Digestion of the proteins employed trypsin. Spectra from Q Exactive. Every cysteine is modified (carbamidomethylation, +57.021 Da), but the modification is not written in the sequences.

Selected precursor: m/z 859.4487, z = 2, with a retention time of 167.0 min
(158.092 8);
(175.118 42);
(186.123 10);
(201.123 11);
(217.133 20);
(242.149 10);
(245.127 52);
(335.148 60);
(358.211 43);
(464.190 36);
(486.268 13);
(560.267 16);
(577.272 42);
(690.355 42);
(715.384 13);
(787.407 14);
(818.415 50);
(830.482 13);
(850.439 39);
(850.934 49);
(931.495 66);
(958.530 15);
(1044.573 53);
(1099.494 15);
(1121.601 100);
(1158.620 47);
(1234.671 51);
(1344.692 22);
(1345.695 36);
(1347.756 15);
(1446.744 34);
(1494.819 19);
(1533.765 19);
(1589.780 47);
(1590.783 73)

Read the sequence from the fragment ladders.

Precursor m/z = 859.4487, charge = 2+, neutral mass = 1716.883 Da.

y fragments, read from the C-terminus, starting with one water and one proton (19.018):
y1 175.118: +156.100 = R
y2 335.148: +160.030 = C(+57.02)
y3 464.190: +129.042 = E
y4 577.272: +113.082 = L/I
y5 690.355: +113.083 = L/I
y6 818.415: +128.060 = Q
y7 931.495: +113.080 = L/I
y8 1044.573: +113.078 = L/I
y9 1158.620: +114.047 = N
y(n) 1344.692: +186.072 = maybe W, or A + D, or E + G; order not shown
y(n) 1589.780: +245.088 = maybe M + N; order not shown
From: last y ion; to: whole peptide (MH+); difference: 128.11 = K

b series, read from the N-terminus, starting from a proton (1.007):
b2 186.123: +185.116 = maybe G + K; order not shown
b(n) 560.267: +374.144 = an unresolved gap
b(n) 787.407: +227.140 = maybe A + R, or L/I + N, or Q + V; order not shown

Joining the ladders at b 186.123 and y 1589.780: 57.01 = G
Joining the ladders at b 186.123 and y 1344.692: 188.08 = maybe S + T; order not shown

Sequence with mass gaps: KG{188.08}{186.072}NLLQLLECR. Leu and Ile weigh the same, so both are written L.

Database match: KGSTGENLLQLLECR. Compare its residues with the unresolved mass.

The gap of 188.08 is ST, calculated 188.080.
The gap of 186.072 is GE, calculated 186.064.
Peptide mass: 1716.883 Da (calculated).

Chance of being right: 99%
Interpreted peaks: y1-NH3 (158.092) | y1 (175.118) | b2 (186.123) | internal LQ (242.149) | y2 (335.148) | y3 (464.190) | b6 (560.267) | y4 (577.272) | y5 (690.355) | b8 (787.407) | y6 (818.415) | p-H2O++ (850.439) | p-NH3++ (850.934) | y7 (931.495) | y8 (1044.573) | y9 (1158.620) | y11 (1344.692) | y11 iso1 (1345.695) | y14 (1589.780) | y14 iso1 (1590.783)